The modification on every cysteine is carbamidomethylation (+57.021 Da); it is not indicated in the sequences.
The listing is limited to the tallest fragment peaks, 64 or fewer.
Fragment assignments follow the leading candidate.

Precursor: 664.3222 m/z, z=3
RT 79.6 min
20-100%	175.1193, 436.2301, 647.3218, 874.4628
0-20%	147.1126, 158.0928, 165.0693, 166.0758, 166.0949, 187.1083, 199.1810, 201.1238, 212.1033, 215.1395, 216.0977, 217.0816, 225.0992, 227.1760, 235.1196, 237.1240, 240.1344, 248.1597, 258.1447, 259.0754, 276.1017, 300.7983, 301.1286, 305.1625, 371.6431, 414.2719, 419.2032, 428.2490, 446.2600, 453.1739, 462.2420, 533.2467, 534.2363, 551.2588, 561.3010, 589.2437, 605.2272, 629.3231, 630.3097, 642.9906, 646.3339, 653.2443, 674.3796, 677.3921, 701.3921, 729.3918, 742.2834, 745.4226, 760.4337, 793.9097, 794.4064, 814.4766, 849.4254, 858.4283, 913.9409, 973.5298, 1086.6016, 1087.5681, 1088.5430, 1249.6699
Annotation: 147.1126 -> y1 +K; 561.3010 -> y4 +REE; 674.3796 -> y5 +I; 745.4226 -> y6 +A; 874.4628 -> y7 +E; 973.5298 -> y8 +V; 1086.6016 -> y9 +L; 1249.6699 -> y10 +Y; 729.3918 -> y12^2 +AH; 793.9097 -> y13^2 +E; 858.4283 -> y14^2 +E; 276.1017 -> b2 +M[+15.9949]Q; 605.2272 -> b5 +EEA; 742.2834 -> b6 +H; 371.6431 -> b6^2; 453.1739 -> b7^2 +Y; 258.1447 -> y2-H2O; 849.4254 -> y14-H2O^2; 913.9409 -> y15-NH3^2; 212.1033 -> b2-CH4SO; 259.0754 -> b2-NH3; 642.9906 -> prec-CH4SO^3; 794.4064 -> y13^2 13C
Proposed sequence: M[+15.9949]QEEAHYLVEAIREEK
Conf.: 0.99
Also possible: nothing close
Formula: C85H135N23O30S | Error: -0.9 ppm | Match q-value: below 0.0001 | Protein match: Cytochrome P450 2J4 (CYP2J4, Q9QXF7) | Neutral mass: 1989.945 Da

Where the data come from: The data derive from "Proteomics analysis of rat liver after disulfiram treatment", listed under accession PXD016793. Sample species: Rattus norvegicus. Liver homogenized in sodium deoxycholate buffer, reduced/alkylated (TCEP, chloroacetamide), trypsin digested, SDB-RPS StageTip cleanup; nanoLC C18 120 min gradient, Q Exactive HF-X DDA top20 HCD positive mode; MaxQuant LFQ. Experimental condition: strain: Sprague-Dawley; material: liver; treatment: disulfiram; dose: 100 mg/kg body weight; medium: standard diet; time: 12 weeks. Enzymatic digestion was performed using trypsin. Frag. method: HCD.